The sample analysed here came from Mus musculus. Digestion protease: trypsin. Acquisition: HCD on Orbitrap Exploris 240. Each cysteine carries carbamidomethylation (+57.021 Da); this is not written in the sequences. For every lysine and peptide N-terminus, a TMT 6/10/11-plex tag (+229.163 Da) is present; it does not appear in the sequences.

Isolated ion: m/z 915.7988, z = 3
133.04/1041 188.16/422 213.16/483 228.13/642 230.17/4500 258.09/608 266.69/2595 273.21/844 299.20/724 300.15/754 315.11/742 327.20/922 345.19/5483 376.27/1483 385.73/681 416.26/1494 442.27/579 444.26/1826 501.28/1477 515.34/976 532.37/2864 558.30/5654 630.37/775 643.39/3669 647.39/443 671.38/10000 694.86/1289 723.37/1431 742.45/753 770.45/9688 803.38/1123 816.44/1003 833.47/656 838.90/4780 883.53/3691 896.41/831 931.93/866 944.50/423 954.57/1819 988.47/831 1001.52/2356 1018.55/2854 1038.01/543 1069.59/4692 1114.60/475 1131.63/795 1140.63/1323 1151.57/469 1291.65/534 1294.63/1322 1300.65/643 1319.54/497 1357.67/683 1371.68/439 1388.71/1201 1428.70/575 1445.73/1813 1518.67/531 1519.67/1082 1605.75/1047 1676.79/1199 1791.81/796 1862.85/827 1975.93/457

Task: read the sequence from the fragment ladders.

The precursor sits at m/z 915.7988 with charge 3+, so the neutral mass is 2744.375 Da.

y ladder, read from the C-terminal end, beginning with water plus a proton (19.018):
y1 376.27: +357.25 = K(+229.16)
y2 532.37: +156.10 = R
y3 647.39: +115.02 = D
y4 833.47: +186.08 = W
y6 1018.55: +185.08 = perhaps A + N, or G + Q (order unknown)
y7 1131.63: +113.08 = L/I
y8 1291.65: +160.02 = C(+57.02)
y9 1388.71: +97.06 = P
y10 1445.73: +57.02 = G
y11 1605.75: +160.02 = C(+57.02)
y12 1676.79: +71.04 = A
y13 1791.81: +115.02 = possibly D
y14 1862.85: +71.04 = A
y15 1975.93: +113.08 = L/I
Last y -> MH+ (whole peptide): 769.45 = an open gap

Series: b; read from: N-terminus; start: a proton (1.007):
b1 345.19: +344.18 = D with the terminal +229.16
b2 444.26: +99.07 = V
b3 501.28: +57.02 = G
b4 558.30: +57.02 = G
b5 671.38: +113.08 = L/I
b6 770.45: +99.07 = V
b7 883.53: +113.08 = L/I
b8 954.57: +71.04 = A
b9 1069.59: +115.02 = possibly D
b10 1140.63: +71.04 = A
b11 1300.65: +160.02 = C(+57.02)
b12 1357.67: +57.02 = G

These steps get as far as DVGGLVLA[gap 115.02]ACGPCL[gap 185.08]WDRK, leaving the gaps open. Read L as L or I.

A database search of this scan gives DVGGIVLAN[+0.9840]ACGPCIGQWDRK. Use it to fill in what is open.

115.02 Da is N[+0.9840], whose residues add up to 115.027.
185.08 Da is GQ, whose residues add up to 185.080.
Calculated mass 2744.414 Da; observed 2744.375 Da.

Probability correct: 99%
Labelled peaks: b5 671.38, b6 770.45, b4 558.30, b1 345.19, y12(2+) 838.90, b9 1069.59, intact tag 230.17, b7 883.53, a5 643.39, y2 532.37, y6 1018.55, y2(2+) 266.69, y6-NH3 1001.52, b2 444.26, b8 954.57, y10 1445.73, a2 416.26, y1 376.27, b3 501.28, y10(2+) 723.37, b10 1140.63, y9(2+) 694.86, y9 1388.71, y12 1676.79, y11(2+) 803.38, y11 1605.75, immonium C(cam) 133.04, y4-NH3 816.44, y2-NH3 515.34, int. VGGI 327.20, y14(2+) 931.93, y13(2+) 896.41, y15(2+) 988.47, y14 1862.85, y13 1791.81, y7 1131.63, y3-NH3 630.37, int. LAN[+0.9840] 300.15, a6 742.45, int. CGP 315.11, b12 1357.67, y4 833.47, b11 1300.65, int. GGI 228.13, int. PC 258.09, y10-NH3 1428.70, y16(2+) 1038.01, y8 1291.65, int. IV 213.16, y7-NH3 1114.60, y19(2+) 1151.57, y15 1975.93, y3 647.39, y9-NH3 1371.68, y5-NH3 944.50